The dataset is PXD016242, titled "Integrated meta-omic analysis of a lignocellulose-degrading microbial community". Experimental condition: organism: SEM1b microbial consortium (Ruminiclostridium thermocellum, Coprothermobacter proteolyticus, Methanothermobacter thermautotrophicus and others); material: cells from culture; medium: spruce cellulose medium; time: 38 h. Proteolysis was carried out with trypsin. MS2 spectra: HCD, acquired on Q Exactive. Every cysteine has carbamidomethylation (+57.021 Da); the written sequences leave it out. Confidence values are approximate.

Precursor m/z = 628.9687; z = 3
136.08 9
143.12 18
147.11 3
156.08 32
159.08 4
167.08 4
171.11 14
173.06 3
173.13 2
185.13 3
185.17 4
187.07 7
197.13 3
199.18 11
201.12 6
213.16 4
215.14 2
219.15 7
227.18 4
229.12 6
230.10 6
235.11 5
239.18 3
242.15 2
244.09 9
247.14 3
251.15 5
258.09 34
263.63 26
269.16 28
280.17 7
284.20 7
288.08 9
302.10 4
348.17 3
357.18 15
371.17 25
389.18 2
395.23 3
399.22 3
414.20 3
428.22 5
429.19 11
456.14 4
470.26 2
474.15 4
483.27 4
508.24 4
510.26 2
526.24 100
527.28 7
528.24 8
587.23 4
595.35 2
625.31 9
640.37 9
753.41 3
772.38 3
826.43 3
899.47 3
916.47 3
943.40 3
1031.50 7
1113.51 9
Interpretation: AVLDQLGEDGDFVPCLH (very high, 99%)
Modified residues: only the fixed ones
Chemical formula: C82H125N21O28S
Mass error: +6.3 ppm
Species: Acetivibrio thermocellus
Observed mass: 1883.884 Da
Stretches of unproven order: A1-V2, G7-E8, D9-D11
Fragment ions:
143.12	a2
156.08	y1
159.08	internal GE-CO
171.11	b2
173.06	internal DG
185.17	internal VL-CO
187.07	internal GE
197.13	internal VP
201.12	internal LD-CO
213.16	internal VL
219.15	internal FV-CO
229.12	internal LD
230.10	internal PC-CO
242.15	internal QL
244.09	internal DQ
247.14	internal FV
251.15	y2-H2O
258.09	internal PC
263.63	y4++
269.16	y2
284.20	b3
288.08	internal DGD
302.10	internal GED
357.18	internal LDQ
371.17	internal PCL
399.22	b4
414.20	internal DQLG
428.22	internal QLGE
429.19	y3
470.26	internal LDQL
508.24	y4-H2O
510.26	b5-NH3
526.24	y4
527.28	b5
625.31	y5
640.37	b6
772.38	y6
826.43	b8
1113.51	b11